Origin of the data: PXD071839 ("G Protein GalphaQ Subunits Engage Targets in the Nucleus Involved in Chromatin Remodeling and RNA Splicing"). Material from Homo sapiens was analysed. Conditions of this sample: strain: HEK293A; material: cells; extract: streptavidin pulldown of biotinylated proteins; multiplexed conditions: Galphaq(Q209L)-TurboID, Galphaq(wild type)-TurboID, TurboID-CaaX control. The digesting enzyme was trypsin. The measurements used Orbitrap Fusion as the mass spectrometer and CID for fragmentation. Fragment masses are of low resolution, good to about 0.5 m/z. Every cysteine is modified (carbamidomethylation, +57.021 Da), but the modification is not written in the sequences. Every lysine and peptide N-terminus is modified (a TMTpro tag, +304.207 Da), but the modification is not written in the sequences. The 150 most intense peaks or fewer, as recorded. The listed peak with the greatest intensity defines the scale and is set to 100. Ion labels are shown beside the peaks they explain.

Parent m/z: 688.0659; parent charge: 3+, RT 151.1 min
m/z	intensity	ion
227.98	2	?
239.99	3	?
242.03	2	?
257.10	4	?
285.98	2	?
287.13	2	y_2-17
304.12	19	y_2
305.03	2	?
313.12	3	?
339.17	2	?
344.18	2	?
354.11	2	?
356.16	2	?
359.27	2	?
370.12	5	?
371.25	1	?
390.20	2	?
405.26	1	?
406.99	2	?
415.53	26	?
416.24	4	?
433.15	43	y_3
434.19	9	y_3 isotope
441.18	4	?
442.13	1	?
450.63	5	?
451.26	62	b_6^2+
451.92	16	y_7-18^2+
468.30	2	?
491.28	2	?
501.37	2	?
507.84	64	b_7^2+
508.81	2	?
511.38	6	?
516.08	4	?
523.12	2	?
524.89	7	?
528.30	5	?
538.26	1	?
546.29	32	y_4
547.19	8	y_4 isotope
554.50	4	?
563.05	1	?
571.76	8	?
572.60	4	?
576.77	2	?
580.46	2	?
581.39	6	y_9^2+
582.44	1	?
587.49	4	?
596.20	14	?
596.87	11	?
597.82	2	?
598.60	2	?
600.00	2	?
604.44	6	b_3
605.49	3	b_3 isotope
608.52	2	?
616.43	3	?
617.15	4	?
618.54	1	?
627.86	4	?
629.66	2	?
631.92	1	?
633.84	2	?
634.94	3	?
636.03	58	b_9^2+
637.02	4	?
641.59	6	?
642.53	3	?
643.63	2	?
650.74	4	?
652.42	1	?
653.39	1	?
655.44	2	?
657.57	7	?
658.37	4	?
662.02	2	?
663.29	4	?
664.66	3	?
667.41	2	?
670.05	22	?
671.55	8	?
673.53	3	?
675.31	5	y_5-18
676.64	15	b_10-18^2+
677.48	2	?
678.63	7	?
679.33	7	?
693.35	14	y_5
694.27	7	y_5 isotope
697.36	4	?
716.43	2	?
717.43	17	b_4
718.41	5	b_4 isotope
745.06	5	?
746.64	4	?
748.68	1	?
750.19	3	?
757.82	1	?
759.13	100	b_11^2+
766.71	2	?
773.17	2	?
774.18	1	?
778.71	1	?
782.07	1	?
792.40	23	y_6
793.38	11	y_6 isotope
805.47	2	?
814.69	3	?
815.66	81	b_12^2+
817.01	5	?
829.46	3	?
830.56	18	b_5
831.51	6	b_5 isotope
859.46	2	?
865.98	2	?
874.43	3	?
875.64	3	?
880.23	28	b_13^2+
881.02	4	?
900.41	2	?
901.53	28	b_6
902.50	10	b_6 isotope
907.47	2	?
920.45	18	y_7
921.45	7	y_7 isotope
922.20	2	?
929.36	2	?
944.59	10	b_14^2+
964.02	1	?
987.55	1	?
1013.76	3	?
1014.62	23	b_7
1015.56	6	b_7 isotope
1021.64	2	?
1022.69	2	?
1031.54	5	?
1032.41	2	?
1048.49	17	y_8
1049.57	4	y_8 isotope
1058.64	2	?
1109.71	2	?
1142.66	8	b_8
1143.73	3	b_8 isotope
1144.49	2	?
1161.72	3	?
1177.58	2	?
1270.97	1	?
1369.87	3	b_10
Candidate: GELLLALQQVFLEER
Posterior probability: 0.99
Modified residues: only the fixed ones; Molecular formula: C88[13C]7H157N21[15N]2O27; Precursor error: -1.7 ppm; Intensity explained: 68%; Bonds covered: 12 of 14; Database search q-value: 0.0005; From protein: A-kinase anchor protein 9 (AKAP9, Q99996); Protein positions: 3024-3038; Species: Homo sapiens; Observed mass: 2061.176 Da; Stretches of unproven order: G1-L3